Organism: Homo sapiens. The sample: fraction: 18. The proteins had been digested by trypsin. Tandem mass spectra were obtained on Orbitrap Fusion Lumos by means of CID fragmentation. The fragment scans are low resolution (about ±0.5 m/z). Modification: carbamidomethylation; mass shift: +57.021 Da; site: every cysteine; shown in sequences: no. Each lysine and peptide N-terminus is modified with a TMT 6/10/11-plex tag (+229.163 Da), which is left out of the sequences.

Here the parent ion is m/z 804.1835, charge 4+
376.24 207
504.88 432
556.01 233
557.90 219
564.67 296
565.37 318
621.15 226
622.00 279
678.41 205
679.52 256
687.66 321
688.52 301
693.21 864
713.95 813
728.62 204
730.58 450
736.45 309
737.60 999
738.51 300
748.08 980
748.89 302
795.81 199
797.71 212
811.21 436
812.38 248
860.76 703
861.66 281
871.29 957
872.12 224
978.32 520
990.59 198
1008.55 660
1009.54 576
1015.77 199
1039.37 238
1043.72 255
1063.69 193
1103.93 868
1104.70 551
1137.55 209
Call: SDPGLLTNTMDVFVKEPSFDWK
Conf.: probable
Calculated mass: 3212.7036 Da
Mass error: +0.4 ppm
Share of listed intensity explained: 46%
Bonds covered: 9 of 21
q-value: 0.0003
Organism: Homo sapiens
Order not fixed by the main ion series: S1-T9, P17-W21
Peak identities: 376.24 = y1+, 504.88 = y6++, 687.66 = b11++, 728.62 = b12-H2O++, 737.60 = b12++, 748.08 = y8++, 797.71 = y9++, 811.21 = b13++, 860.76 = b14++, 978.32 = y12++, 990.59 = y6-H2O+, 1008.55 = y6+, 1039.37 = b15++, 1043.72 = y13++, 1103.93 = b16++, 1137.55 = y7+